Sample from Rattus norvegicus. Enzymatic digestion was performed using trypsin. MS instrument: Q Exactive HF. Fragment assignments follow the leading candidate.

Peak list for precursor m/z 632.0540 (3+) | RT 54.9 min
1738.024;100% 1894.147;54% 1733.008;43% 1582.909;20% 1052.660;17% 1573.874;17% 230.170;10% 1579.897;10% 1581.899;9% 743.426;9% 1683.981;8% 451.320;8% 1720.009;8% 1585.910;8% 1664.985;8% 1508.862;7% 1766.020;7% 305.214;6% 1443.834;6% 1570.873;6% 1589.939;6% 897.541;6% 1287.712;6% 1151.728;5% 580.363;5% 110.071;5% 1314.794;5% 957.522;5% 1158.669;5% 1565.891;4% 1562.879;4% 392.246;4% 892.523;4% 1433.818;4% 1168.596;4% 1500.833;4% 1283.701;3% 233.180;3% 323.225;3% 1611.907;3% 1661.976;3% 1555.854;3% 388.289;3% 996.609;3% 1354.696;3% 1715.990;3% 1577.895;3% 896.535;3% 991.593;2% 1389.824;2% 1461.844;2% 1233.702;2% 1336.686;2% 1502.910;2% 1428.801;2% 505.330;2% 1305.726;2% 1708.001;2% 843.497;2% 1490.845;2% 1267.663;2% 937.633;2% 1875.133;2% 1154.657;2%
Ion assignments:
  451.320 y1 +K[TMTpro]
  580.363 y2 +E
  743.426 y3 +Y
  957.522 y5 +DV
  1389.824 y6 +K[TMTpro]
  1502.910 y7 +L
  392.246 b1 +[TMTpro]-S
  505.330 b2 +L
  937.633 b3 +K[TMTpro]
  1052.660 b4 +D
  1151.728 b5 +V
  1314.794 b6 +Y
  1443.834 b7 +E
  1894.147 p
  305.214 cleaved tag
Peptide call: [TMTpro]-SLK[TMTpro]DVYEK[TMTpro] (prob. 90%)
Modified residues: a TMTpro tag on the N-terminus, a TMTpro tag on K3 and a TMTpro tag on K8; Elemental formula: C68[13C]21H147N13[15N]6O24; Theoretical neutral mass: 1893.1393 Da; Error: +0.5 ppm; Bonds covered: 7 of 7; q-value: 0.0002; From protein: Ankyrin repeat and MYND domain containing 2 (Ankmy2, A0ABK0LW01); Protein positions: 423-430; Taxon: Rattus norvegicus; Precursor neutral mass: 1893.140 Da; Order taken from the database: none